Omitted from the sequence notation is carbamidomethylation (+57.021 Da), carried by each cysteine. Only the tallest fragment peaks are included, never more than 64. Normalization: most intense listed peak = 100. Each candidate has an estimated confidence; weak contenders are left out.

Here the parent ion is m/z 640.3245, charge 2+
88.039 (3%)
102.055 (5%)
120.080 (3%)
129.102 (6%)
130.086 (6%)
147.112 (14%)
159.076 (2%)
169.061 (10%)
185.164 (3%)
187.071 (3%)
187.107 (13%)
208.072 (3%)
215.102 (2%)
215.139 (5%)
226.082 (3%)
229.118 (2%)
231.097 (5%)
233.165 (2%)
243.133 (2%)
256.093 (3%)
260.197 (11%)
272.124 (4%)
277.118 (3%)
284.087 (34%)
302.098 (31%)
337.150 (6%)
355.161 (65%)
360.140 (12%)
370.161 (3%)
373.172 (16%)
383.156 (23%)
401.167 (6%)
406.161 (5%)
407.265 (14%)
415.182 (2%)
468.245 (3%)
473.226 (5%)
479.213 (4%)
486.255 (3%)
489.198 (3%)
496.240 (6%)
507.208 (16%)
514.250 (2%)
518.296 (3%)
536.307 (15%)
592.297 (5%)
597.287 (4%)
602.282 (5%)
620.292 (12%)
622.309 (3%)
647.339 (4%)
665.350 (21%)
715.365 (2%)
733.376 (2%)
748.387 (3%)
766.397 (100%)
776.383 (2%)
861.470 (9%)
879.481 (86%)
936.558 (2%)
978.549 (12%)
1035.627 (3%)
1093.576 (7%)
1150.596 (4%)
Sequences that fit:
#1 EGDVLTEEFIK, 99%
Monoisotopic mass: 1278.6343 Da; Mass error: +0.1 ppm; Intensity explained: 79%; Backbone bonds with an ion: 10 of 10; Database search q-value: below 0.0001; Precursor neutral mass: 1278.634 Da; Order taken from the database: none
Peak annotations: y1 (147.112); y2 (260.197); y3 (407.265); y4 (536.307); y5 (665.350); y6 (766.397); y7 (879.481); y8 (978.549); y9 (1093.576); y10 (1150.596); b2 (187.071); b3 (302.098); b4 (401.167); b5 (514.250); y1-H2O (129.102); y1-NH3 (130.086); y4-H2O (518.296); y5-H2O (647.339); y6-H2O (748.387); y7-H2O (861.470); b2-H2O (169.061); b3-H2O (284.087); b4-H2O (383.156); b5-H2O (496.240); b6-H2O (597.287); a1 (102.055); a2 (159.076); a4 (373.172); a5 (486.255); int DV-CO (187.107); int DV (215.102); int LT (215.139); int TE (231.097); int GDV (272.124); int EF (277.118); int TEE (360.140); int EEF (406.161); int LTEE (473.226); int TEEF (507.208); imm. D (88.039); imm. F (120.080)

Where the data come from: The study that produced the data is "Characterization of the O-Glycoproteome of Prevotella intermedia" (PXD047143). Biological source: Prevotella intermedia ATCC 25611 = DSM 20706. Recorded for this sample: strain: ATCC 25611. The enzyme used for digestion was trypsin. Acquisition instrument: Orbitrap Fusion Lumos.